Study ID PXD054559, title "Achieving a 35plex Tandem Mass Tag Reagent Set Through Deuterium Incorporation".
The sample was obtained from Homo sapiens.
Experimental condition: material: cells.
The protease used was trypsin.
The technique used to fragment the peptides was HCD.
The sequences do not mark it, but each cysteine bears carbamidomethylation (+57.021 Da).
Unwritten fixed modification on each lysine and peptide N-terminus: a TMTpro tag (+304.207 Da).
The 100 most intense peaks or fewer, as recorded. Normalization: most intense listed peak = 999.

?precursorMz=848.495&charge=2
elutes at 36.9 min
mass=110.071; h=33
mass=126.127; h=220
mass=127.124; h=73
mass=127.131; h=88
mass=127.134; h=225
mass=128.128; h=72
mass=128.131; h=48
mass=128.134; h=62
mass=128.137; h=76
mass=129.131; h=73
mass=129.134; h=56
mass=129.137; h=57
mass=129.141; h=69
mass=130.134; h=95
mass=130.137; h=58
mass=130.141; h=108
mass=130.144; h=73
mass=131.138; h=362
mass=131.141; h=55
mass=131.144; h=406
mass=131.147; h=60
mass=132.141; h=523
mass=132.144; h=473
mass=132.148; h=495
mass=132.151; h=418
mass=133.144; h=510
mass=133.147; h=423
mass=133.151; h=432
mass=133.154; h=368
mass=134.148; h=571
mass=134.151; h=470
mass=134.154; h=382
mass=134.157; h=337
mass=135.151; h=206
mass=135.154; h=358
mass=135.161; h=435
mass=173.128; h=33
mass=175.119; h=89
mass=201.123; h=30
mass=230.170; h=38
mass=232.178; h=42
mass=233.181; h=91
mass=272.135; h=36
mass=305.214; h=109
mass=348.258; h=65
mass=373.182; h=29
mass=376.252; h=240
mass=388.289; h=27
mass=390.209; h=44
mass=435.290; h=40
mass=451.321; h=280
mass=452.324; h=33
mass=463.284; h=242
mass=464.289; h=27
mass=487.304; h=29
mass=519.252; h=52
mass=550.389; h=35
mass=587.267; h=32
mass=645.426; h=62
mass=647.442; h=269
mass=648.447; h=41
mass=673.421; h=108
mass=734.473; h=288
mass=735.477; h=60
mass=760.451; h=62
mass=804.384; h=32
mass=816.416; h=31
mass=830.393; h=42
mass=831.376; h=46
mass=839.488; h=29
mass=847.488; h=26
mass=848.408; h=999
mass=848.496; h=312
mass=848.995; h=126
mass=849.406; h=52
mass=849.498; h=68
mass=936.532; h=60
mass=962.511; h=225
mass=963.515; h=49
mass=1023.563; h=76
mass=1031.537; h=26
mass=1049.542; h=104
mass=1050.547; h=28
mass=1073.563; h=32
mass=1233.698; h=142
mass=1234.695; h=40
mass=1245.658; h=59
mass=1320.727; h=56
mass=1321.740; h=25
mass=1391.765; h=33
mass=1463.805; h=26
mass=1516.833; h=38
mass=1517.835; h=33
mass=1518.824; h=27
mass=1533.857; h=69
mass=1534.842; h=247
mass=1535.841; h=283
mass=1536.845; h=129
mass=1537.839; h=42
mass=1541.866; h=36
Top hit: ASPLSSDSPVK
Conf.: 0.99
Monoisotopic mass: 1694.9700 Da; Intensity explained: 82%; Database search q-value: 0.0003; Taxon: Homo sapiens; Residues whose order the peaks leave open: P3-L4, S6-D7
Ion assignments:
- y1, 451.321
- y2, 550.389
- y3, 647.442
- y4, 734.473
- y6, 936.532
- y7, 1023.563
- y9, 1233.698
- y10, 1320.727
- b1, 376.252
- b2, 463.284
- b4, 673.421
- b5, 760.451
- b7, 962.511
- b8, 1049.542
- b10, 1245.658
- b8-H2O, 1031.537
- a1, 348.258
- a2, 435.290
- a4, 645.426
- precursor-H2O^2, 839.488
- precursor^2, 848.496
- internal LS-CO, 173.128
- internal LS, 201.123
- internal PLSSDS, 587.267
- cleaved tag, 305.214
- reporter, 126.127
- reporter, 127.124
- reporter, 127.131
- reporter, 127.134
- reporter, 128.128
- reporter, 128.131
- reporter, 128.134
- reporter, 128.137
- reporter, 129.131
- reporter, 129.134
- reporter, 129.137
- reporter, 129.141
- reporter, 130.134
- reporter, 130.137
- reporter, 130.141
- reporter, 130.144
- reporter, 131.138
- reporter, 131.141
- reporter, 131.144
- reporter, 131.147
- reporter, 132.141
- reporter, 132.144
- reporter, 132.148
- reporter, 132.151
- reporter, 133.144
- reporter, 133.147
- reporter, 133.151
- reporter, 133.154
- reporter, 134.148
- reporter, 134.151
- reporter, 134.154
- reporter, 134.157
- reporter, 135.151
- reporter, 135.154
- reporter, 135.161
- y1 13C, 452.324
- b2 13C, 464.289
- y3 13C, 648.447
- y4 13C, 735.477
- precursor^2 13C, 848.995
- precursor^2 13C2, 849.498
- b7 13C, 963.515
- b8 13C, 1050.547
- y9 13C, 1234.695
- y10 13C, 1321.740